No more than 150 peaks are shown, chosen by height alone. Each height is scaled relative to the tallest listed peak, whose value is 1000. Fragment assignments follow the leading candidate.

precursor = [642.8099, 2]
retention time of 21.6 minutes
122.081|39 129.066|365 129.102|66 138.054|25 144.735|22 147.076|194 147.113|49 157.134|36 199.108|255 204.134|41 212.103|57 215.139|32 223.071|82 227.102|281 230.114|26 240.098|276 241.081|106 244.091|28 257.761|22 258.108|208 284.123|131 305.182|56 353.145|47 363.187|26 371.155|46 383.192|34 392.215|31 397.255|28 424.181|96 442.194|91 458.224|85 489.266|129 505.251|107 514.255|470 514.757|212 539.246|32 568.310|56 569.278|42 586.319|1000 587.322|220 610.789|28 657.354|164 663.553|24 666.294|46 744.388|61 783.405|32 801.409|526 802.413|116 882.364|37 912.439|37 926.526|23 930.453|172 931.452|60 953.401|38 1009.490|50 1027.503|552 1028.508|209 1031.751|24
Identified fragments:
147.11  y1
204.13  y2
305.18  y3
392.22  y4
489.27  y5
586.32  y6
657.35  y7
744.39  y8
801.41  y9
930.45  y10
1027.50  y11
514.26  y11^2+
258.11  b2
129.10  y1-H2O
568.31  y6-H2O
783.41  y9-H2O
912.44  y10-H2O
1009.49  y11-H2O
505.25  y11-H2O^2+
569.28  y12-H2O^2+
240.10  b2-H2O
241.08  b2-NH3
230.11  a2
199.11  int PE-CO
227.10  int PE
284.12  int PEG
371.16  int PEGS
383.19  int PPST
442.19  int PEGSA
539.25  int PEGSAP
514.76  y11^2+ 13C
587.32  y6 13C
802.41  y9 13C
931.45  y10 13C
1028.51  y11 13C
Ranked matches:
1. EQPEGSAPPSTGK, probable
Molecular formula: C53H85N15O22; Calculated monoisotopic mass: 1283.5994 Da; Precursor mass error: +4.6 ppm; Explained intensity: 81%; Order not fixed by the main ion series: E1-Q2

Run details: Sample organism: Marchantia polymorpha. Protease: trypsin. Spectra from Orbitrap Exploris 480, fragmentation method HCD.